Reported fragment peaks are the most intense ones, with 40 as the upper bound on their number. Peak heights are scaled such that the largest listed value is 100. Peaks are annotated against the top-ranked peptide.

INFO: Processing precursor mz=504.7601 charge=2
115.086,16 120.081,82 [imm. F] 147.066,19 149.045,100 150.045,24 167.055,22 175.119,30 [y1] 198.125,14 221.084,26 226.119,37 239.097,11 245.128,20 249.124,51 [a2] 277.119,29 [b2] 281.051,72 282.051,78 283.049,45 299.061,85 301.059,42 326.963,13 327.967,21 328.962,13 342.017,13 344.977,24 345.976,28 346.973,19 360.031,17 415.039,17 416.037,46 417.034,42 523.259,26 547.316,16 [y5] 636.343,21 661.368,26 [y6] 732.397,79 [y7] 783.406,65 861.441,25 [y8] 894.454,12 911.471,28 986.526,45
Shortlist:
- FEANTTIGR | secure, 99%
Theoretical neutral mass: 1007.5036 Da; Error: +2.0 ppm; Explained intensity: 24%; Cleavages seen: 5 of 8; Measured neutral mass: 1007.506 Da; Stretches of unproven order: T5-G8

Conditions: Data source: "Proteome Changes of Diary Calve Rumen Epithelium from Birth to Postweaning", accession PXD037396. Taxonomy: Bos taurus. Enzyme: trypsin. Fragmentation by HCD; spectra measured on Q Exactive HF.